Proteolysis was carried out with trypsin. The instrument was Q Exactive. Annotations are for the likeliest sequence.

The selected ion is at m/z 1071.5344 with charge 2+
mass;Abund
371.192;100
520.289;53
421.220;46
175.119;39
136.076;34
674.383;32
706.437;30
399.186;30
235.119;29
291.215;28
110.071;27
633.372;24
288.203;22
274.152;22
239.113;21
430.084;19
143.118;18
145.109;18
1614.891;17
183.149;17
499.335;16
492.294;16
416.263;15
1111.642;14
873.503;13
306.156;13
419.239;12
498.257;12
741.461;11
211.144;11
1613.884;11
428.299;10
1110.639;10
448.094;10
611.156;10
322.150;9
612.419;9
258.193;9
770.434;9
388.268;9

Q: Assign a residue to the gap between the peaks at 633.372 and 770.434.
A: The spacing comes out at 137.062. That corresponds to histidine (H), residue mass 137.059.

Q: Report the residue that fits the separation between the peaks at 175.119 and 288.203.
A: The separation is 113.084, consistent with leucine or isoleucine (L/I) at residue mass 113.084.

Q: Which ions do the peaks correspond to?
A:
175.119  y1 +R
288.203  y2 +I
674.383  y6
274.152  b1 +[+144.1021]-E
421.220  b2 +F
520.289  b3 +V
633.372  b4 +L
770.434  b5 +H
492.294  a3
110.071  Imm-H
136.076  Imm-Y
145.109  intact tag

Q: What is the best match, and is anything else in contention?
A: [+144.1021]-EFVLHYFLC[+57.0215]DGTVEIR [probable, 90%]

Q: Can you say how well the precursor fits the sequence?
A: The theoretical value, m/z 1071.5441, yields a relative error of -9.1 ppm.

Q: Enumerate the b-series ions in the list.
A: b1, b2, b3, b4 and b5.